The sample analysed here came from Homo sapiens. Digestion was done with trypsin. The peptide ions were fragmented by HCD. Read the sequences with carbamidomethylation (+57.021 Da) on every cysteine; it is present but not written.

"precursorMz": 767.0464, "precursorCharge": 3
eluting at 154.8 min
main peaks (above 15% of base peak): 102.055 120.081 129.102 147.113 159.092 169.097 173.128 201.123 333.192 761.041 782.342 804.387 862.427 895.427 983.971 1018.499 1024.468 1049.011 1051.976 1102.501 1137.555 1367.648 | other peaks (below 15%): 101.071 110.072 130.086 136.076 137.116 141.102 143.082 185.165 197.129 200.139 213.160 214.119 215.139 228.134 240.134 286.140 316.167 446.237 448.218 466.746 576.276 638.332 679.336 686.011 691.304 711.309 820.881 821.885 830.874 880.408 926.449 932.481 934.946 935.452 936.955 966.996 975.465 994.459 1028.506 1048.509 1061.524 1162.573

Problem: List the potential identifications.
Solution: [Gln->pyro-Glu]-QAQREDALELTEKLDQDWK - secure

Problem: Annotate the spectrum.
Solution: imm. Q = 101.071; imm. E = 102.055; y1-H2O = 129.102; y1-NH3 = 130.086; y1 = 147.113; imm. W = 159.092; int. LT-H2O = 197.129; int. LT = 215.139; y2-NH3 = 316.167; y2 = 333.192; y3 = 448.218; y7++ = 466.746; y4 = 576.276; y10++ = 638.332; y5 = 691.304; b6 = 711.309; precursor-H2O+++ = 761.041; b7 = 782.342; y6 = 804.387; b15++ = 862.427; b8 = 895.427; b16++ = 926.449; y7 = 932.481; b17-NH3++ = 975.465; b17++ = 983.971; b9 = 1024.468; y8 = 1061.524; b10 = 1137.555; y9 = 1162.573; b12 = 1367.648

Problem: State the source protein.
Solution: Nucleolar protein 14 (NOP14, P78316), residues 208 to 226.

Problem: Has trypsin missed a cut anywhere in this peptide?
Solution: missed=2; after R4 and K13.

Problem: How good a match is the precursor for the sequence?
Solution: The theoretical m/z is 767.0449, which gives an error of +2.0 ppm.